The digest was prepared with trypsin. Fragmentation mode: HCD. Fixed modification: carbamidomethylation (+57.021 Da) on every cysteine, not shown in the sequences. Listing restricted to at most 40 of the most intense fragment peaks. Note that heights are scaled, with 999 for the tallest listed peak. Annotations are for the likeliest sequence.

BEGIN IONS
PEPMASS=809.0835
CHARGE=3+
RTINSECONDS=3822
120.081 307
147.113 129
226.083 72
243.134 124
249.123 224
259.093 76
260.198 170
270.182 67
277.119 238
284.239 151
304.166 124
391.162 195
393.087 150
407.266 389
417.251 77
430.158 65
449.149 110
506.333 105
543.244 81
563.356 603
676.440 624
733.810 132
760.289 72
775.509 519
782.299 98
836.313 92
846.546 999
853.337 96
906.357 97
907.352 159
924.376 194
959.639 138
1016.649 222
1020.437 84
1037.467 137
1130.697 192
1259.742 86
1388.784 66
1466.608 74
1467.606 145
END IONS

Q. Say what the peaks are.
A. 120.08 [F immonium], 147.11 [y1+], 243.13 [int. LE], 249.12 [a2+], 259.09 [int. EE], 260.20 [y2+], 270.18 [int. VIG], 277.12 [b2+], 304.17 [int. GVF], 391.16 [b3+], 407.27 [y3+], 417.25 [int. IGVF], 430.16 [int. EENG], 506.33 [y4+], 563.36 [y5+], 676.44 [y6+], 775.51 [y7+], 782.30 [b6+], 836.31 [b7-NH3+], 846.55 [y8+], 853.34 [b7+], 906.36 [b8-H2O+], 907.35 [b8-NH3+], 924.38 [b8+], 959.64 [y9+], 1016.65 [y10+], 1020.44 [b9-NH3+], 1037.47 [b9+], 1130.70 [y11+], 1259.74 [y12+], 1388.78 [y13+], 1466.61 [b13+]

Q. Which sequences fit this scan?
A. FENFEDAALEENGLAVIGVFLK (very high)

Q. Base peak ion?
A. The ion y8+ accounts for m/z 846.546: the last 8 residues (AVIGVFLK), charge 1+.